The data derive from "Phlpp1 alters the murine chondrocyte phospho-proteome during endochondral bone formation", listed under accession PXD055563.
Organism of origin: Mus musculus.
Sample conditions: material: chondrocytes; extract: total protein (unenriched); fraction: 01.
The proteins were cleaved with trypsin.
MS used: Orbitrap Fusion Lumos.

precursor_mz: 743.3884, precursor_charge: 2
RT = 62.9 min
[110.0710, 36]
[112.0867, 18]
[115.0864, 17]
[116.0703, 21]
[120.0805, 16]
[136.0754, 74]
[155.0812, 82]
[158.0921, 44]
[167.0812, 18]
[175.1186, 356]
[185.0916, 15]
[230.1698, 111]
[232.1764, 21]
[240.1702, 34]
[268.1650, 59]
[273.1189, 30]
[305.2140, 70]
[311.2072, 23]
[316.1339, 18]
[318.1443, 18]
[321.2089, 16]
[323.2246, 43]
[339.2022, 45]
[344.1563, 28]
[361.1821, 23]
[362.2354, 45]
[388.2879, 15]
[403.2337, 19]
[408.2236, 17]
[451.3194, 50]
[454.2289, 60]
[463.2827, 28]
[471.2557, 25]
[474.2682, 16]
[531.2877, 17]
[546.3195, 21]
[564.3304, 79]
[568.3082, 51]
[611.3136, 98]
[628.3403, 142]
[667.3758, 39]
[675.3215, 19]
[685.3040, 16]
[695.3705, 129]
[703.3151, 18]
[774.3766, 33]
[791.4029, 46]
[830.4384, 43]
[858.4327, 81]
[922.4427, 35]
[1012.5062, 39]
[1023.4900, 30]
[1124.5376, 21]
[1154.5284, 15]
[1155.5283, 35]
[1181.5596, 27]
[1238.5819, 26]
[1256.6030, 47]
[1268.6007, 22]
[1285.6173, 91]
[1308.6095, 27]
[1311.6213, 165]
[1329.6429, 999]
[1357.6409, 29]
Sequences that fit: {"[+304.2071]-GTTMYPGIADR": "tentative, 50%", "[+304.2071]-GTTMYPGLADR": "tentative, 50%"}
The sequence fits with Ile and with Leu.
Measured neutral mass: 1484.762 Da
Fragment ions (first sequence):
112.0867 immonium R-17
136.0754 immonium Y
158.0921 y1-17
175.1186 y1
268.1650 internal PGI
273.1189 y2-17
305.2140 intact tag
318.1443 internal YPG
339.2022 internal PGIA
344.1563 y3-17
361.1821 y3
362.2354 b1
454.2289 internal PGIAD
463.2827 b2
474.2682 y4
531.2877 y5
546.3195 b3-18
564.3304 b3
611.3136 y6-17
628.3403 y6
667.3758 a4
695.3705 b4
774.3766 y7-17
791.4029 y7
830.4384 a5
858.4327 b5
922.4427 y8
1012.5062 b7
1023.4900 y9
1124.5376 y10